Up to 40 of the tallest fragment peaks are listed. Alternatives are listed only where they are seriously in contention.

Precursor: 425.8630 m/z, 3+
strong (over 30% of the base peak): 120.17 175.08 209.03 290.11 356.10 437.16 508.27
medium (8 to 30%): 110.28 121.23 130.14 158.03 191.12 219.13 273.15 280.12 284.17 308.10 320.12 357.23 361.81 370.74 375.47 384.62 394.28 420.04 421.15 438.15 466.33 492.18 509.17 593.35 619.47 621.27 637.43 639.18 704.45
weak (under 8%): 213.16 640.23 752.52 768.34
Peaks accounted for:
- y1 +R, 175.08
- y2 +D, 290.11
- y3 +F, 437.16
- y4 +A, 508.27
- b3 +FAH, 356.10
- b6 +APD, 639.18
- b6^2+, 320.12
- b7 +E, 768.34
- b7^2+, 384.62
- y1-NH3, 158.03
- b6-H2O, 621.27
- a2, 191.12
- b2 or y3^2+, 219.13
- imm(F), 120.17
- b3 isotope, 357.23
- y3 isotope, 438.15
- y4 isotope, 509.17
- b6 isotope, 640.23
Best match: FAHAPDEAFDR
Certainty: 0.99
Modifications: none
Theoretical neutral mass: 1274.5680 Da
Neutral mass: 1274.567 Da
Residues the ladder does not order: F1-H3, A4-D6

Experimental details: Taxon: Methylorubrum extorquens PA1. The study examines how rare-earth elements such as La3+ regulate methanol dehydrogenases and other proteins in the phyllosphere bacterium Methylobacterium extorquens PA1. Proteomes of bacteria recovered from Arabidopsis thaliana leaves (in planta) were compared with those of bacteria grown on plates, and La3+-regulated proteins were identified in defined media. Sample conditions: strain: PA1; material: bacterial cells; setting: in planta (Arabidopsis thaliana phyllosphere). The protease here was trypsin. Precursors were fragmented using HCD; instrument: Orbitrap Fusion. MS2 resolution: low (0.5 m/z tolerance).